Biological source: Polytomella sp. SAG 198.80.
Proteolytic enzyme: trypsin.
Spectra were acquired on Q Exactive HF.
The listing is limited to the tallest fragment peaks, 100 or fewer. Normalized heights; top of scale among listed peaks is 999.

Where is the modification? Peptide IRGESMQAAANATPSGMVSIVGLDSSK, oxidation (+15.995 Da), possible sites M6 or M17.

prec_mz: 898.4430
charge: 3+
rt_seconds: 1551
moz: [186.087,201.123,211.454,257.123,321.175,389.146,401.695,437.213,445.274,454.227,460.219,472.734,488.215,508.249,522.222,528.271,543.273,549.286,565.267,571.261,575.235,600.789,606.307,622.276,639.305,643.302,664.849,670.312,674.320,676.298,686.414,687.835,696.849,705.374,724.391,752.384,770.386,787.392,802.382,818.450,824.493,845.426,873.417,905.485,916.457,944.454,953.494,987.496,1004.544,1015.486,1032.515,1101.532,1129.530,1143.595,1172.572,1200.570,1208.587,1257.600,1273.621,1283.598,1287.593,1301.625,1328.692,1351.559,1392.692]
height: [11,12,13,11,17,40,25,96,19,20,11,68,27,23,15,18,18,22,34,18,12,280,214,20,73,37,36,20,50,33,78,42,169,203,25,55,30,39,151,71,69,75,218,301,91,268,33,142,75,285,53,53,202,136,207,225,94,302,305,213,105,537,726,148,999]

On the basis of b10 at 1015.486, b13 at 1301.625 and y14 at 1392.692, the site that fits is M17, not M6. Site: M17. Peptide: IRGESMQAAANATPSGM[Oxidation]VSIVGLDSSK.

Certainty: 99%
Peak annotations:
186.09,internal AN
201.12,internal SI
257.12,internal AAN
321.18,y3
389.15,internal PSGM[Oxidation]
401.70,b7^2
437.21,b8^2
472.73,b9^2
488.22,internal PSGM[Oxidation]V
508.25,b10^2
549.29,y5
565.27,b11^2
600.79,b12^2
606.31,y6
664.85,y14-64^2
674.32,b6
687.84,y14-18^2
696.85,y14^2
705.37,y7
802.38,b7
818.45,y8
845.43,a8
873.42,b8
905.49,y9
916.46,a9
944.45,b9
987.50,a10
1004.54,y10
1015.49,b10
1101.53,a11
1129.53,b11
1172.57,a12
1200.57,b12
1273.62,a13
1283.60,b13-18
1301.63,b13
1328.69,y14-64
1392.69,y14